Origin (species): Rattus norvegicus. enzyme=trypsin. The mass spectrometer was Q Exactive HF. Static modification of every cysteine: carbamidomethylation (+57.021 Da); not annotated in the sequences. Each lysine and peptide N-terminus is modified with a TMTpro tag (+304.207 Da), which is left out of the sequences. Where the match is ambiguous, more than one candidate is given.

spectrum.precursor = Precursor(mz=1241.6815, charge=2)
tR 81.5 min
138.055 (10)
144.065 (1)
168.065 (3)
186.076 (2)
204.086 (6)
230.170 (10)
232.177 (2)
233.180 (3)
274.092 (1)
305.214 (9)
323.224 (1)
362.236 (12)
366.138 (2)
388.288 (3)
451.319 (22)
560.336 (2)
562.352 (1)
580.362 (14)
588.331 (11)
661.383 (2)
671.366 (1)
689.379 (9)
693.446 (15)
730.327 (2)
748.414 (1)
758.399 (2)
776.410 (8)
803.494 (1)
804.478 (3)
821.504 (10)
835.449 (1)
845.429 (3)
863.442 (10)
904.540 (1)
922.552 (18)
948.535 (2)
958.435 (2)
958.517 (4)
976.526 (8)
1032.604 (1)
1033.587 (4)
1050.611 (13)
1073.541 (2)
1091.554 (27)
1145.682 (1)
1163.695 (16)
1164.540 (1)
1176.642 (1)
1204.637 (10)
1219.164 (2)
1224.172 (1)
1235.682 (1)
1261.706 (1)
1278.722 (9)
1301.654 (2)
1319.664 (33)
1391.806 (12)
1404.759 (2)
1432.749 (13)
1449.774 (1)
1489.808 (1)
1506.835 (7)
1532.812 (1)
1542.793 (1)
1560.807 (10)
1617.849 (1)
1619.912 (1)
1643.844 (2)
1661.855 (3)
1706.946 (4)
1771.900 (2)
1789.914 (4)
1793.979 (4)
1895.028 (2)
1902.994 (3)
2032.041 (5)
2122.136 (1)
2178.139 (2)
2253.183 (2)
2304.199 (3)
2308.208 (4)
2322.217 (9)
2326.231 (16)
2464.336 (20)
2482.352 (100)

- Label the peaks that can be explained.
  - 451.319: y1 +K
- 580.362: y2 +E
- 693.446: y3 +L
- 821.504: y4 +Q
- 922.552: y5 +T
- 1050.611: y6 +Q
- 1163.695: y7 +I
- 1278.722: y8 +D
- 1391.806: y9 +L
- 1506.835: y10 +D
- 1619.912: y11 +L
- 1706.946: y12 +S
- 1793.979: y13 +S
- 1895.028: y14 +T
- 362.236: b1 +G
- 588.331: b3 +PE
- 689.379: b4 +T
- 776.410: b5 +S
- 863.442: b6 +S
- 976.526: b7 +L
- 1091.554: b8 +D
- 1204.637: b9 +L
- 1319.664: b10 +D
- 1432.749: b11 +I
- 1560.807: b12 +Q
- 1661.855: b13 +T
- 1789.914: b14 +Q
- 1902.994: b15 +L
- 2032.041: b16 +E
- 562.352: y2-H2O
- 803.494: y4-H2O
- 804.478: y4-NH3
- 904.540: y5-H2O
- 1032.604: y6-H2O
- 1033.587: y6-NH3
- 1145.682: y7-H2O
- 1261.706: y8-NH3
- 1489.808: y10-NH3
- 671.366: b4-H2O
- 758.399: b5-H2O
- 845.429: b6-H2O
- 958.517: b7-H2O
- 1073.541: b8-H2O
- 1301.654: b10-H2O
- 1542.793: b12-H2O
- 1643.844: b13-H2O
- 1771.900: b14-H2O
- 560.336: a3
- 661.383: a4
- 748.414: a5
- 835.449: a6
- 948.535: a7
- 1176.642: a9
- 1404.759: a11
- 1532.812: a12
- 2482.352: prec
- 305.214: tag ion

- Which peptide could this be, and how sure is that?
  {"GPETSSLDLDIQTQLEK": "99%"}

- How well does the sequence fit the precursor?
  The calculated m/z is 1241.6802, so the error is +1.0 ppm.

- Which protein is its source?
  PEX5-related protein (Pex5l, Q925N3), residues 136 to 152 (other genes whose proteins hold it: 1).

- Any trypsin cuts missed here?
  No missed sites.

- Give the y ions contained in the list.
  y1, y2, y3, y4, y5, y6, y7, y8, y9, y10, y11, y12, y13 and y14.